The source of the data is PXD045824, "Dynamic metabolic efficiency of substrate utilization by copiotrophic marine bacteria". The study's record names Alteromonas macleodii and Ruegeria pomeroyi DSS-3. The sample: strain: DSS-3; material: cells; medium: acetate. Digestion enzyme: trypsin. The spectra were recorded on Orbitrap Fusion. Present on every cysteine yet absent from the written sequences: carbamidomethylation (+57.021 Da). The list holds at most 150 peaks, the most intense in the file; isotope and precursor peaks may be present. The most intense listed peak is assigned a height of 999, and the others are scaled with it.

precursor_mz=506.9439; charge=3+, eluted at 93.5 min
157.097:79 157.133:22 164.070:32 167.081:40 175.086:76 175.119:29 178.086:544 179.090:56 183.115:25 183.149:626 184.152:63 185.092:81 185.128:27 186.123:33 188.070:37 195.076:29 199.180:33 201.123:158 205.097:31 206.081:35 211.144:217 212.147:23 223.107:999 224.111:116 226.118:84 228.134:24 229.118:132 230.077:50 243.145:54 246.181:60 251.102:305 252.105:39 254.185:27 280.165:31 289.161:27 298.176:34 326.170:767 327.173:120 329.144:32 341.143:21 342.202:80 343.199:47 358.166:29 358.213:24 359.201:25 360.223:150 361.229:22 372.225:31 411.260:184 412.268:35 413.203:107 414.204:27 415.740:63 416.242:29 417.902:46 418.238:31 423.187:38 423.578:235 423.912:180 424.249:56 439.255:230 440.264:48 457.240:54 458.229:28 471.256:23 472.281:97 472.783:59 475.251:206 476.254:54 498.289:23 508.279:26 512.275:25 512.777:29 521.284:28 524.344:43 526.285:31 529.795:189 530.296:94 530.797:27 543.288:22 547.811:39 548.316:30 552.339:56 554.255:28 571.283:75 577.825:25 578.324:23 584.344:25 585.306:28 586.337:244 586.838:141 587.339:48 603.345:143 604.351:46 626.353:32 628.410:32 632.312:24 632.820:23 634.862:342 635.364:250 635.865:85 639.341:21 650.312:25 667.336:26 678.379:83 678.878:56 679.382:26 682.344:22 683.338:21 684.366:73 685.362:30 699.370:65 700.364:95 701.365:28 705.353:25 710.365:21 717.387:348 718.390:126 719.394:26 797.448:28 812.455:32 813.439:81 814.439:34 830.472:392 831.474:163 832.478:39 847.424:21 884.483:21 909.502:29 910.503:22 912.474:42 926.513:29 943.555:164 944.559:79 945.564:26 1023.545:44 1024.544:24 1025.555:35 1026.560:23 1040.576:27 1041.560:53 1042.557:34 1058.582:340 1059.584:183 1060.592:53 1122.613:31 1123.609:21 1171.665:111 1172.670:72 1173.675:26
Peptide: YSPLDILNKDNVK (prob. 0.99)
Mods: none | Elemental formula: C68H111N17O22 | Matched intensity: 79% | Source protein: Quinoprotein ethanol dehydrogenase (SPO1508, Q5LTA6) | Location: 68-80 | Neutral mass: 1517.810 Da
Ion assignments: 246.181 [y2]; 360.223 [y3]; 475.251 [y4]; 603.345 [y5]; 717.387 [y6]; 359.201 [y6(2+)]; 830.472 [y7]; 415.740 [y7(2+)]; 943.555 [y8]; 472.281 [y8(2+)]; 1058.582 [y9]; 529.795 [y9(2+)]; 1171.665 [y10]; 586.337 [y10(2+)]; 634.862 [y11(2+)]; 423.578 [y11(3+)]; 678.379 [y12(2+)]; 251.102 [b2]; 343.199 [y3-NH3]; 457.240 [y4-H2O]; 699.370 [y6-H2O]; 700.364 [y6-NH3]; 812.455 [y7-H2O]; 813.439 [y7-NH3]; 1040.576 [y9-H2O]; 1041.560 [y9-NH3]; 521.284 [y9-NH3(2+)]; 577.825 [y10-NH3(2+)]; 626.353 [y11-NH3(2+)]; 223.107 [a2]; 157.097 [internal-SP-CO]; 167.081 [internal-SP-H2O]; 183.149 [internal-PL-CO]; 185.092 [internal-SP]; 201.123 [internal-LD-CO]; 211.144 [internal-PL]; 228.134 [internal-LN]; 229.118 [internal-LD]; 230.077 [internal-DN]; 243.145 [internal-NK]; 280.165 [internal-SPL-H2O]; 298.176 [internal-SPL]; 326.170 [internal-PLD]; 329.144 [internal-DNV]; 342.202 [internal-LDI]; 413.203 [internal-SPLD]; 439.255 [internal-PLDI]; 471.256 [internal-LNKD]; 552.339 [internal-PLDIL]; 184.152 [internal-PL-CO+i]; 212.147 [internal-PL+i]; 224.111 [a2+i]; 252.105 [b2+i]; 327.173 [internal-PLD+i]; 361.229 [y3+i]; 414.204 [internal-SPLD+i]; 416.242 [y7(2+)+i]; 423.912 [y11(3+)+i]; 424.249 [y11(3+)+2i]; 472.783 [y8(2+)+i]; 476.254 [y4+i]; 530.296 [y9(2+)+i]; 530.797 [y9(2+)+2i]; 578.324 [y10-NH3(2+)+i]; 586.838 [y10(2+)+i]; 587.339 [y10(2+)+2i]; 604.351 [y5+i]; 635.364 [y11(2+)+i]; 635.865 [y11(2+)+2i]; 678.878 [y12(2+)+i]; 679.382 [y12(2+)+2i]; 701.365 [y6-NH3+i]; 718.390 [y6+i]; 719.394 [y6+2i]; 814.439 [y7-NH3+i]; 831.474 [y7+i]; 832.478 [y7+2i]; 944.559 [y8+i]; 945.564 [y8+2i]; 1042.557 [y9-NH3+i]; 1059.584 [y9+i]; 1060.592 [y9+2i]; 1172.670 [y10+i]; 1173.675 [y10+2i]